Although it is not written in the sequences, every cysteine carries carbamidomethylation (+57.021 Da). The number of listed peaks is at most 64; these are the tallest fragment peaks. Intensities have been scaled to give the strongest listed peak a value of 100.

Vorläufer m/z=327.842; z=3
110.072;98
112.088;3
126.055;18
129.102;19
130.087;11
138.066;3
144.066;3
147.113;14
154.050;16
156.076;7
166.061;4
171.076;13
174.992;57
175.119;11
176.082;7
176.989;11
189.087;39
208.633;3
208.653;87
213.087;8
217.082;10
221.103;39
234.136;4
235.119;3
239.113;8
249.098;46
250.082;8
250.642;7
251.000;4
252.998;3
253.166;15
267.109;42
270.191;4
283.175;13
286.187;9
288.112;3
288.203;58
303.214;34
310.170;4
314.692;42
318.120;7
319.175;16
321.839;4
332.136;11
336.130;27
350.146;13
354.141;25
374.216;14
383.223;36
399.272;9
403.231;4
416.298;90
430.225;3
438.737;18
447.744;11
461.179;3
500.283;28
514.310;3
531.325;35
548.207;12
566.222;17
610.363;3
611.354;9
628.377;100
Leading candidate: SEHPDIRK
Match confidence: firm, 99%
Chemical formula: C41H68N14O14
Backbone bonds with an ion: 7 of 7
Source protein: Mitochondrial 10-formyltetrahydrofolate dehydrogenase (ALDH1L2, Q3SY69)
Precursor neutral mass: 980.504 Da
Assigned peaks: y1 (147.113); y2 (303.214); y3 (416.298); y3(2+) (208.653); y4 (531.325); y5 (628.377); y5(2+) (314.692); y6(2+) (383.223); y7(2+) (447.744); b2 (217.082); b3 (354.141); b5 (566.222); y1-H2O (129.102); y1-NH3 (130.087); y2-NH3 (286.187); y3-NH3 (399.272); y5-H2O (610.363); y5-NH3 (611.354); y6-H2O(2+) (374.216); y7-H2O(2+) (438.737); b3-H2O (336.130); b5-H2O (548.207); a2 (189.087); precursor-H2O(3+) (321.839); int(PD) (213.087); int(HP) (235.119); int(EH-CO) (239.113); int(EH-H2O) (249.098); int(EH) (267.109); int(IR) (270.191); int(HPD) (350.146); imm. H (110.072); imm. R-NH3 (112.088)

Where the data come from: In terms of species, the sample is from Homo sapiens. Note that fragmentation was by HCD.